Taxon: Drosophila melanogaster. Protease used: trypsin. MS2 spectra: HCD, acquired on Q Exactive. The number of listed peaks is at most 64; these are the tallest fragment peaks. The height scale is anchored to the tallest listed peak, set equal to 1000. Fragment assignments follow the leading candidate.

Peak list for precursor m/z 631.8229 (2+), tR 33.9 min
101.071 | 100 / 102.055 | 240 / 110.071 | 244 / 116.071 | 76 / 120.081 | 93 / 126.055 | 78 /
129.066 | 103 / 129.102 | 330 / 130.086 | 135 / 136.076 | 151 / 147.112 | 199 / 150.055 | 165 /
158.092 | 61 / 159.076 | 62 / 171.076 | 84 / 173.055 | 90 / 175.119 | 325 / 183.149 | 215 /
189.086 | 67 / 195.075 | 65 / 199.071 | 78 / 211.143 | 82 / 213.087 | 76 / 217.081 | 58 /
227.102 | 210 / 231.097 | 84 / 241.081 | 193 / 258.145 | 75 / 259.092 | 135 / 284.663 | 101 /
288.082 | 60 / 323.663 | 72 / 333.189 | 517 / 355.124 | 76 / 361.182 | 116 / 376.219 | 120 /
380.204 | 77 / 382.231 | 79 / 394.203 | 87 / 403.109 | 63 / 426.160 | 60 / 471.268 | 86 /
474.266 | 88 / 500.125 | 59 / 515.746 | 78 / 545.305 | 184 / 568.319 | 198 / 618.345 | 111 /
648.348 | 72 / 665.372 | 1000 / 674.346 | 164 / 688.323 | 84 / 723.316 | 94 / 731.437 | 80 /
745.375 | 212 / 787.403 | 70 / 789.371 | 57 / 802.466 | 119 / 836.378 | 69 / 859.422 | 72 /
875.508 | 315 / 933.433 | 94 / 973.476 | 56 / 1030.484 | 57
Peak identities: y1 +R at 175.119, y4 +PQA at 471.268, y5 +P at 568.319, y5++ at 284.663, y6 +P at 665.372, y6++ at 333.189, y8 +PL at 875.508, b2 +EE at 259.092, y1-NH3 at 158.092, y6-NH3 at 648.348, b2-H2O at 241.081, a1 at 102.055, a2 at 231.097, Imm-Q at 101.071
Proposed peptides: {"EEEPLPPPQAR": 0.99}
Molecular formula: C55H87N15O19
Mass error: +0.8 ppm
Share of listed intensity explained: 39%
Cleavages seen: 6 of 10
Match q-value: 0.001
Protein: Anastral spindle 2, isoform A (ana2, Q9XZ31)
Taxon: Drosophila melanogaster
Neutral mass: 1261.631 Da
Residues whose order the peaks leave open: P4-L5, P8-A10